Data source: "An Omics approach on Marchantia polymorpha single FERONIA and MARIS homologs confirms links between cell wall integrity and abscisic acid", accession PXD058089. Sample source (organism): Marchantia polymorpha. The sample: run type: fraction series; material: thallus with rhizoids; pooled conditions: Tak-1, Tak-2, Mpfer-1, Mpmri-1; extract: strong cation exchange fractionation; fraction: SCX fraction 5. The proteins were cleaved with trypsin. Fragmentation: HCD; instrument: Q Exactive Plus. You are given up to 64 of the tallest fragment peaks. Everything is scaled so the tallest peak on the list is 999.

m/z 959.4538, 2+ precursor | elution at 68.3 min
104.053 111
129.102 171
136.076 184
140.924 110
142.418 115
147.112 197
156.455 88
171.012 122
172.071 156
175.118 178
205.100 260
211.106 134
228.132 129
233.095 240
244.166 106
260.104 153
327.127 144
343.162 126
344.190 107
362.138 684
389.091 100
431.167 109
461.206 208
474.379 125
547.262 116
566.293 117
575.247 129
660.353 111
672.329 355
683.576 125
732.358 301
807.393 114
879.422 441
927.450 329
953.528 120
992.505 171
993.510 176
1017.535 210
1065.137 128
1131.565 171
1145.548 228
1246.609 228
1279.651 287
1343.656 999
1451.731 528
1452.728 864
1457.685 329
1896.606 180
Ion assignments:
mz,ion
147.112,y1 +K
807.393,y6
1017.535,y8 +PI
1131.565,y9 +N
566.293,y9^2+
1246.609,y10 +D
1343.656,y11 +P
672.329,y11^2+
1457.685,y12 +N
233.095,b2 +TM
362.138,b3 +E
461.206,b4 +V
575.247,b5 +N
129.102,y1-H2O
1279.651,y11-CH4SO
205.100,a2
927.450,precursor-CH4SO^2+
327.127,int(NPD)
343.162,int(EVN)
104.053,immonium M
Assignment: TMEVNPDNPIM[Oxidation]DELRK 0.99
Matched intensity: 50% | Cleavages seen: 9 of 15 | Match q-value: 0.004 | Source protein: Histidine kinase/HSP90-like ATPase domain-containing protein (AXG93_4689s1050, A0A176WK91) | Location: 608-623 | Protein's organism: Marchantia polymorpha | Observed mass: 1916.893 Da | Residues the ladder does not order: T1-M2, P9-I10, M11-R15